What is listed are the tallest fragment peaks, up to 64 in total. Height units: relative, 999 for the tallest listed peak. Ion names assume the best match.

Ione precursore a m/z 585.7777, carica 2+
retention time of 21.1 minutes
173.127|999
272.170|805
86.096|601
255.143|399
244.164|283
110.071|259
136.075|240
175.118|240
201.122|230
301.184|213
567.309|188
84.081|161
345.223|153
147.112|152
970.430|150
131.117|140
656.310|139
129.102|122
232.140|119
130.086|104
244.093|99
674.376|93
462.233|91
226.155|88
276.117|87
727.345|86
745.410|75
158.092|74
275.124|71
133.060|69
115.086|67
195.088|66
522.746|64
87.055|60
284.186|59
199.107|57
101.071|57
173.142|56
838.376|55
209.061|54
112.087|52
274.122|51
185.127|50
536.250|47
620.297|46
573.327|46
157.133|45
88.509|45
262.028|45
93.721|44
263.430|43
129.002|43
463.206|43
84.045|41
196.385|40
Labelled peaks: a2 173.127, imm(L/I) 86.096, imm(H) 110.071, b2 201.122, imm(K-NH3) 84.081, y1 147.112, y8 970.430, y5 656.310, y1-H2O 129.102, y1-NH3 130.086, y3 462.233, y6 727.345, imm(Q) 101.071, y7-NH3 838.376, imm(E-H2O) 84.045
Proposed sequence: SIDQAGHWEK
P(correct): 99%
Not ruled out: none in contention
Chemical formula: C51H75N15O17
Calculated monoisotopic mass: 1169.5465 Da
Intensity explained: 42%
Bond coverage: 5 of 9
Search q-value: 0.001
Source protein: Sortilin N-terminal domain-containing protein (NITMOv2_0612, A0A0K2G7W5)

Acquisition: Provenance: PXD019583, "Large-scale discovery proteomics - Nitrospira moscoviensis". The sample under study is from Nitrospira moscoviensis. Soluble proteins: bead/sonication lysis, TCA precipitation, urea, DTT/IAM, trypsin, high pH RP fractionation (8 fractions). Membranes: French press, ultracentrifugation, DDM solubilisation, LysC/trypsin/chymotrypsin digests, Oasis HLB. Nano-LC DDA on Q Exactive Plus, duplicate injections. Experimental condition: run type: fraction series; strain: M-1; genome: NZ_CP011801.1; material: cells; medium: NOB mineral salts medium with nitrite; setting: membrane bioreactor, steady state; extract: soluble protein fraction, high pH reversed-phase fractionated; fraction: high pH fraction 2. Digestion of the proteins employed trypsin.